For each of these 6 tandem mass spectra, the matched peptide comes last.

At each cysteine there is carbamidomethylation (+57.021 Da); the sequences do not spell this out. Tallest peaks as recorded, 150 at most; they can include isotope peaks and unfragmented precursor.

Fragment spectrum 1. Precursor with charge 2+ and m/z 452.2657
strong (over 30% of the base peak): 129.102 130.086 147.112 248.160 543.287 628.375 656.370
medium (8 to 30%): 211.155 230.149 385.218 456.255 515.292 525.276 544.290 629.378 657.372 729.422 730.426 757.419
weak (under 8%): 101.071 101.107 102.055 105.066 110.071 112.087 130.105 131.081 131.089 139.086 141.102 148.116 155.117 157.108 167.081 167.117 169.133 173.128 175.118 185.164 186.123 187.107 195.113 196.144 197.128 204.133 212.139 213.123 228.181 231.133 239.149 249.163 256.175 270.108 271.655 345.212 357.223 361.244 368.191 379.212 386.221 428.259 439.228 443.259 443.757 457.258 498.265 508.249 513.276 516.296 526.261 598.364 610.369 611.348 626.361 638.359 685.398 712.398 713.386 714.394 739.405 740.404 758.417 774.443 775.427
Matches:
  RVEASITK - almost certain, 99%
Calculated mass: 902.5185 Da
Explained intensity: 84%
Precursor neutral mass: 902.517 Da
Residues the ladder does not order: R1-V2
Ion assignments:
101.107 → imm(K)
102.055 → imm(E)
112.087 → imm(R-NH3)
129.102 → y1-H2O+
130.086 → y1-NH3+
130.105 → y1-H2O+ M+1
131.089 → y1-NH3+ M+1
147.112 → y1+
148.116 → y1+ M+1
228.181 → a2+
230.149 → y2-H2O+
231.133 → y2-NH3+
239.149 → b2-NH3+
248.160 → y2+
249.163 → y2+ M+1
256.175 → b2+
357.223 → a3+
361.244 → y3+
368.191 → b3-NH3+
379.212 → b7++
385.218 → b3+
386.221 → b3+ M+1
428.259 → a4+
439.228 → b4-NH3+
443.259 → prec-H2O++
443.757 → prec-H2O++ M+1
456.255 → b4+
457.258 → b4+ M+1
515.292 → a5+
516.296 → a5+ M+1
525.276 → b5-H2O+
526.261 → b5-NH3+
543.287 → b5+
544.290 → b5+ M+1
628.375 → a6+
629.378 → a6+ M+1
638.359 → b6-H2O+
656.370 → b6+
657.372 → b6+ M+1
729.422 → a7+
730.426 → a7+ M+1
739.405 → b7-H2O+
740.404 → b7-H2O+ M+1
757.419 → b7+
758.417 → b7+ M+1

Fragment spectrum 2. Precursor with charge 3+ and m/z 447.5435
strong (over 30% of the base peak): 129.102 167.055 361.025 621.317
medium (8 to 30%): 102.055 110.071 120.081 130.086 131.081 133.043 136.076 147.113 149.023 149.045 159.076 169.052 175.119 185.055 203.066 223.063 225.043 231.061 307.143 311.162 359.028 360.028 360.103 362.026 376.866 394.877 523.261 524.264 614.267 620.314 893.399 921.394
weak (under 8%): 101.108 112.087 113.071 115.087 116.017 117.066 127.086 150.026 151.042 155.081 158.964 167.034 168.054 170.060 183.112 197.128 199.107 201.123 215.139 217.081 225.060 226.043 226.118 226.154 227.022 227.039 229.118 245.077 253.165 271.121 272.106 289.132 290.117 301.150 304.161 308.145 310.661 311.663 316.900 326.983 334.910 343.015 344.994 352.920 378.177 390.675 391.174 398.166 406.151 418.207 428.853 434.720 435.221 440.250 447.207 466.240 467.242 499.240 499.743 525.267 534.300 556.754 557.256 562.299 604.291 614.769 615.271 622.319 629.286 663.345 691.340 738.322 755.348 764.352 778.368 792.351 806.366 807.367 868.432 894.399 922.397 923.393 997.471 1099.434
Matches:
  IDDEIRYECK - highly likely, 90%
Calculated mass: 1339.6078 Da
Explained intensity: 23%
Precursor neutral mass: 1339.609 Da
Residues the ladder does not order: R6-E8
Ion assignments:
101.108 → imm(K)
102.055 → imm(E)
112.087 → imm(R-NH3)
129.102 → y1-H2O+
130.086 → y1-NH3+
133.043 → imm(C(cam))
136.076 → imm(Y)
147.113 → y1+
201.123 → a2+
229.118 → b2+
289.132 → y2-H2O+
290.117 → y2-NH3+
307.143 → y2+
308.145 → y2+ M+1
378.177 → y5++
434.720 → y6++
435.221 → y6++ M+1
499.240 → y7++
499.743 → y7++ M+1
556.754 → y8++
557.256 → y8++ M+1
614.267 → y9++
614.769 → y9++ M+1
615.271 → y9++ M+2
738.322 → y5-NH3+
755.348 → y5+
868.432 → y6+
997.471 → y7+

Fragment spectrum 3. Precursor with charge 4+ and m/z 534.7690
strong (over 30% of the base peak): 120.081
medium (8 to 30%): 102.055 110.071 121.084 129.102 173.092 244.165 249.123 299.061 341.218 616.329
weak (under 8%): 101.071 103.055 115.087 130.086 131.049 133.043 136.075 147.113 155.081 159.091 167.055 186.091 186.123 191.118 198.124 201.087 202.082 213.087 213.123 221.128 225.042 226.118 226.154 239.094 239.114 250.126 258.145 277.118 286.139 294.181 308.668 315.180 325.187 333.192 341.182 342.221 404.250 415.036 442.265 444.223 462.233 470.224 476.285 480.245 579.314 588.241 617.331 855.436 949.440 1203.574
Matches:
  FEGKFPQVSNFFEHTPPK - almost certain, 99%
Calculated mass: 2135.0476 Da
Explained intensity: 70%
Precursor neutral mass: 2135.047 Da
Residues the ladder does not order: F1-E2, G3-K4, F5-V8, S9-F11, F12-H14
Ion assignments:
101.071 → imm(Q)
102.055 → imm(E)
110.071 → imm(H)
120.081 → imm(F)
121.084 → imm(F) M+1
129.102 → y1-H2O+
130.086 → y1-NH3+
147.113 → y1+
186.123 → int. GK
198.124 → int. PQ-CO
202.082 → int. SN
213.123 → y4-NH3++
226.118 → int. PQ
226.154 → y2-H2O+
239.114 → int. HT
244.165 → y2+
249.123 → a2+
250.126 → a2+ M+1
277.118 → b2+
325.187 → int. PQV
333.192 → int. GKF
341.218 → y3+
342.221 → y3+ M+1
442.265 → y4+
444.223 → b4-H2O+
462.233 → b4+
855.436 → y7+
1203.574 → y10+

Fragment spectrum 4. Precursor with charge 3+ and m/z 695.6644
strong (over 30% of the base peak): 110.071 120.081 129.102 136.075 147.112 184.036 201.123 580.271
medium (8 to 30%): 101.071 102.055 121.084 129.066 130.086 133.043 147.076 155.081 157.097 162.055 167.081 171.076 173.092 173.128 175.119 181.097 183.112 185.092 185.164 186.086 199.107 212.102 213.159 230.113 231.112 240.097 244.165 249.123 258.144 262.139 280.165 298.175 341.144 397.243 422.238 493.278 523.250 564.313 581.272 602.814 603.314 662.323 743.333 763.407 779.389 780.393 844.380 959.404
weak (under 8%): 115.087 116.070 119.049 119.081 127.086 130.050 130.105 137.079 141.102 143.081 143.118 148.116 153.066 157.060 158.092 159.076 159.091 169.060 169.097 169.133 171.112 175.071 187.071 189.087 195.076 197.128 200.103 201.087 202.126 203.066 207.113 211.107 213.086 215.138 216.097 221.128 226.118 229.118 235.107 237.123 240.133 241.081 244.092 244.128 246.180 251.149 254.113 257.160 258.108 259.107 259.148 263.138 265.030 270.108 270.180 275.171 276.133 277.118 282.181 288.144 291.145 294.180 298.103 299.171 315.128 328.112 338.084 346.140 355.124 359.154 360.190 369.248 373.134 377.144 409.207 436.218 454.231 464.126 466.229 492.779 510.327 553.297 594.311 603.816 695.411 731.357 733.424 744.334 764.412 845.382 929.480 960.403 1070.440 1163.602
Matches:
  SSPSIVLGQEQDTYGGGFDK - almost certain, 99%
Calculated mass: 2083.9698 Da
Explained intensity: 42%
Precursor neutral mass: 2083.971 Da
Residues the ladder does not order: P3-S4, I5-Q11
Ion assignments:
101.071 → imm(Q)
102.055 → imm(E)
120.081 → imm(F)
121.084 → imm(F) M+1
129.102 → y1-H2O+
130.086 → y1-NH3+
130.105 → y1-H2O+ M+1
136.075 → imm(Y)
137.079 → imm(Y) M+1
147.076 → a2+
147.112 → y1+
148.116 → y1+ M+1
157.060 → b2-H2O+
175.071 → b2+
244.128 → a3+
254.113 → b3-H2O+
262.139 → y2+
270.180 → int. VLG
280.165 → int. PSI-H2O
298.175 → int. PSI
299.171 → int. LGQ
315.128 → int. GQE
341.144 → b4-H2O+
355.124 → int. EQD-H2O
359.154 → b4+
373.134 → int. EQD
377.144 → int. GGFD
397.243 → int. PSIV
409.207 → y3+
454.231 → b5-H2O+
466.229 → y4+
510.327 → int. PSIVL
523.250 → y5+
553.297 → b6-H2O+
580.271 → y6+
581.272 → y6+ M+1
743.333 → y7+
744.334 → y7+ M+1
844.380 → y8+
845.382 → y8+ M+1
959.404 → y9+
960.403 → y9+ M+1
1070.440 → y10-NH3+

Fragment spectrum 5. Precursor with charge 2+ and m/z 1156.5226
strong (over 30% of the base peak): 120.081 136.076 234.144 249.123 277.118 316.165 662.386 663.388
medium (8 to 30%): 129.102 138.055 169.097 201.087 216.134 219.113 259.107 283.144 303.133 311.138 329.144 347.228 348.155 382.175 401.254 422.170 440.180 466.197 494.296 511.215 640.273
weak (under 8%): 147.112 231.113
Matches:
  EFYFAEAQEADFSDPAFISK - highly likely, 90%
Calculated mass: 2311.0321 Da
Explained intensity: 92%
Precursor neutral mass: 2311.031 Da
Residues the ladder does not order: E1-F2, F4-D14, P15-A16
Ion assignments:
120.081 → imm(F)
129.102 → y1-H2O+
136.076 → imm(Y)
147.112 → y1+
169.097 → int. PA
201.087 → int. AE
216.134 → y2-H2O+
219.113 → int. FA
234.144 → y2+
249.123 → a2+
259.107 → b2-H2O+
277.118 → b2+
283.144 → int. FY-CO
311.138 → int. FY
316.165 → int. PAF
329.144 → int. EAQ
347.228 → y3+
348.155 → int. FAE
382.175 → int. YFA
422.170 → b3-H2O+
440.180 → b3+
494.296 → y4+
511.215 → int. YFAE
640.273 → b5-H2O+
662.386 → y6+
663.388 → y6+ M+1

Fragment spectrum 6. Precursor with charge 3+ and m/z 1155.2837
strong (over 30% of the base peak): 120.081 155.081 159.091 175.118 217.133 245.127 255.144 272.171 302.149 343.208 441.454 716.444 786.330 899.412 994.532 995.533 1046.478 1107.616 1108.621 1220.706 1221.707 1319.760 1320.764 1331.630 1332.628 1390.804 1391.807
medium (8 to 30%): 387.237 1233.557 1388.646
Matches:
  NFSNHWIFWVGPFIGSALAVLIYDFILAPR - highly likely, 90%
Calculated mass: 3462.8281 Da
Explained intensity: 94%
Precursor neutral mass: 3462.829 Da
Residues the ladder does not order: N1-W6, W9-V10, P12-L18, Y23-D24, F25-L27
Ion assignments:
120.081 → imm(F)
155.081 → int. GP
159.091 → imm(W)
175.118 → y1+
217.133 → int. PF-CO
245.127 → int. PF
255.144 → y2-NH3+
272.171 → y2+
302.149 → int. GPF
343.208 → y3+
716.444 → y6+
786.330 → b6+
899.412 → b7+
994.532 → y8+
995.533 → y8+ M+1
1046.478 → b8+
1107.616 → y9+
1108.621 → y9+ M+1
1220.706 → y10+
1221.707 → y10+ M+1
1319.760 → y11+
1320.764 → y11+ M+1
1331.630 → b10+
1332.628 → b10+ M+1
1388.646 → b11+
1390.804 → y12+
1391.807 → y12+ M+1

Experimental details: The biological source of the sample is Rattus norvegicus. Proteins were digested with trypsin.